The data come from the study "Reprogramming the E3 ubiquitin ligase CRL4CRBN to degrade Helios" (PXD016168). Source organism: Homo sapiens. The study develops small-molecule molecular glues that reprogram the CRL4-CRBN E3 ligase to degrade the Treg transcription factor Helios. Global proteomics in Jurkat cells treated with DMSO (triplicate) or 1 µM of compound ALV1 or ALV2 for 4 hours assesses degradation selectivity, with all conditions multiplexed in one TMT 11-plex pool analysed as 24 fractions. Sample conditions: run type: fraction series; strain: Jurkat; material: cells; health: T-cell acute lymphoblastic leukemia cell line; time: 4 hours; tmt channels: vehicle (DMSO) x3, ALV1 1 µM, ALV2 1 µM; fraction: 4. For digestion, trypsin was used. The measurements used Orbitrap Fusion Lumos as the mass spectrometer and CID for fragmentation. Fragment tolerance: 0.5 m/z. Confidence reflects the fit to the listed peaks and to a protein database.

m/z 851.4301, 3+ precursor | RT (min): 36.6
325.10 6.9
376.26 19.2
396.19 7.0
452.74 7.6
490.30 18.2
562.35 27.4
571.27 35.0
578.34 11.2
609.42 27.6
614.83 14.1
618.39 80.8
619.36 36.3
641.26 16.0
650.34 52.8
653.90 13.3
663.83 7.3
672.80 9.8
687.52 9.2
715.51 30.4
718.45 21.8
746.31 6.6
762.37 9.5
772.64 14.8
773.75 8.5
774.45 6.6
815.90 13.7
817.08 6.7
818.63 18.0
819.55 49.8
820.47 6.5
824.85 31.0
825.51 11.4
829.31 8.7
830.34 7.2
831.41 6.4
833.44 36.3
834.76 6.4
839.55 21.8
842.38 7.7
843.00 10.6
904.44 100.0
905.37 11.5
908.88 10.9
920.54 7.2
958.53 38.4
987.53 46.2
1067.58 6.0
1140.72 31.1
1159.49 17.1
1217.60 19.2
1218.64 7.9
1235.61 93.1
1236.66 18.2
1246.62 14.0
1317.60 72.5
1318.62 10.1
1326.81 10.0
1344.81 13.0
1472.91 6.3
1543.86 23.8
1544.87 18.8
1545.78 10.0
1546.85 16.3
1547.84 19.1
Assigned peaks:
y1: 376.26
y2: 490.30
y3: 619.36
y4: 718.45
y5: 819.55
y6: 920.54
y7: 1067.58
y9: 1235.61
y9^2+: 618.39
y10^2+: 653.90
y14^2+: 824.85
b3: 578.34
b5: 762.37
b6: 833.44
b7: 904.44
b7^2+: 452.74
b10: 1159.49
b11: 1246.62
b12: 1317.60
y9-H2O: 1217.60
y14-H2O^2+: 815.90
b10-H2O^2+: 571.27
b11-H2O^2+: 614.83
b12-H2O^2+: 650.34
b17-H2O^2+: 908.88
b18-H2O^2+: 958.53
y5 13C: 820.47
b7 13C: 905.37
y9 13C: 1236.66
b12 13C: 1318.62
Putative peptide: (+229.16)-STC(+57.02)PSAAPSASAPAM(+15.99)TTVENK(+229.16)
ID confidence: very high
Modified residues: a TMT 6/10/11-plex tag on the N-terminus, carbamidomethylation on C3, oxidation on M15 and a TMT 6/10/11-plex tag on K21
Precursor mass error: +0.8 ppm
Intensity explained: 64%
Backbone bonds with an ion: 14 of 20
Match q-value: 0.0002
From protein: Cytospin-A (SPECC1L, Q69YQ0)
Protein positions: 77-97
Organism: Homo sapiens
Neutral mass: 2551.268 Da
Order taken from the database: S1-C3, P4-S5, P8-A10, P13-A14